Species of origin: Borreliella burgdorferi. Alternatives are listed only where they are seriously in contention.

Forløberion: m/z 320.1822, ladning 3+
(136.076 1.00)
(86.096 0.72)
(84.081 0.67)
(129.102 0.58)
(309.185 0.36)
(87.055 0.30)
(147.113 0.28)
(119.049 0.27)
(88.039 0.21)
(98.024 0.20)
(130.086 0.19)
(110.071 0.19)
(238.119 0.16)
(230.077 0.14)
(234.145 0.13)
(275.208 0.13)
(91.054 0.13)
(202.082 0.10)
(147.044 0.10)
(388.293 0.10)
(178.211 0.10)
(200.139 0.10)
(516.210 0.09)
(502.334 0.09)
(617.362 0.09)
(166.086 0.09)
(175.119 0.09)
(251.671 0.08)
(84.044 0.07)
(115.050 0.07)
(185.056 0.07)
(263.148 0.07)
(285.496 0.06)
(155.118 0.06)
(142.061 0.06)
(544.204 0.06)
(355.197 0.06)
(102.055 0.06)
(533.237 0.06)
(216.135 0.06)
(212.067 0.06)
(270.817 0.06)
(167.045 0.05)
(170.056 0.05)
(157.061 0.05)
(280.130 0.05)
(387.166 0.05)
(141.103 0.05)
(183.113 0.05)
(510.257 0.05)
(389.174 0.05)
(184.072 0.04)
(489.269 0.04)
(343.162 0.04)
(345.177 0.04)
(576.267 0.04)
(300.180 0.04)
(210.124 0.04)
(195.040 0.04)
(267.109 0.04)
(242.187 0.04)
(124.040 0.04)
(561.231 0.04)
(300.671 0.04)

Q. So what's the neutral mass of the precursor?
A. Computed: 957.525 Da. Method: (m/z − 1.00728) × 3.

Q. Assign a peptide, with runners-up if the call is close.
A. NINN(deam)NIKK
Confidence in the match: high

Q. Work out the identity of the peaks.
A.
y1: 147.113
y2: 275.208
y3: 388.293
y4: 502.334
y4++: 251.671
y5: 617.362
y5++: 309.185
y1-H2O: 129.102
y1-NH3: 130.086
y5-NH3++: 300.671
b2-H2O: 210.124
a1: 87.055
a2: 200.139
internal INN(deam): 343.162
imm(K-NH3): 84.081
imm(L/I): 86.096

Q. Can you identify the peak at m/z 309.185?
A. The m/z 309.185 peak is y5++, meaning the last 5 residues (NNIKK), charge 2+.

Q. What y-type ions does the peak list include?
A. y1, y2, y3, y4 and y5.